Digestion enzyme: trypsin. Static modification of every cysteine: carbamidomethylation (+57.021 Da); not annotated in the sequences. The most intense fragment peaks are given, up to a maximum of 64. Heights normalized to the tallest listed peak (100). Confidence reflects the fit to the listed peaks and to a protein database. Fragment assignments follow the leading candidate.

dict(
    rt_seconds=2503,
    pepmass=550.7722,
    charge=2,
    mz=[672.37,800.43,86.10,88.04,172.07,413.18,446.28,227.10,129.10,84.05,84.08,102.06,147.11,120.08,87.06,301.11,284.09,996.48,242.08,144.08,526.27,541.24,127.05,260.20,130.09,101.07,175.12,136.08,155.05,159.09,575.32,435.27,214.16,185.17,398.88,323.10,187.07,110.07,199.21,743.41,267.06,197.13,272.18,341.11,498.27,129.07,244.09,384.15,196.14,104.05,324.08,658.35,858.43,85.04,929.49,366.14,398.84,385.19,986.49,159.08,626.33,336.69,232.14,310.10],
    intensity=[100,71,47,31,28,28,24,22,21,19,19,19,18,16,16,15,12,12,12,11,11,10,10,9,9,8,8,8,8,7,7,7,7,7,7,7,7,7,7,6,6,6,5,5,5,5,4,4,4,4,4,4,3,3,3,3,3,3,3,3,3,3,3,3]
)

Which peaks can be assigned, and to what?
{"y1": 147.11, "y2": 260.20, "y3": 446.28, "y4": 575.32, "y5": 672.37, "y5^2": 336.69, "y6": 743.41, "y7": 800.43, "y9": 986.49, "b2": 172.07, "b3": 301.11, "y1-H2O": 129.10, "y1-NH3": 130.09, "b2-NH3": 155.05, "b3-NH3": 284.09, "b4-NH3": 341.11, "a1": 87.06, "a2": 144.08, "int. GA-CO": 101.07, "int. GA": 129.07, "int. GE-CO": 159.08, "int. GE": 187.07, "int. PE": 227.10, "int. GEG": 244.09, "int. PEW": 413.18, "int. PEWL": 526.27, "Imm-E-H2O": 84.05, "Imm-K-NH3": 84.08, "Imm-L/I": 86.10, "Imm-E": 102.06, "Imm-W": 159.09}

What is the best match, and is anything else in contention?
NGEGAPEWLK
Estimated confidence: very strong

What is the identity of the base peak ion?
m/z 672.37 corresponds to y5, i.e. the last 5 residues (PEWLK), charge 1+.

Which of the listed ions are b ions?
b2 and b3.

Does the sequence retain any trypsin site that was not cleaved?
None.

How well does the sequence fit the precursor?
The expected m/z is 550.7722, making the error 0.0 ppm.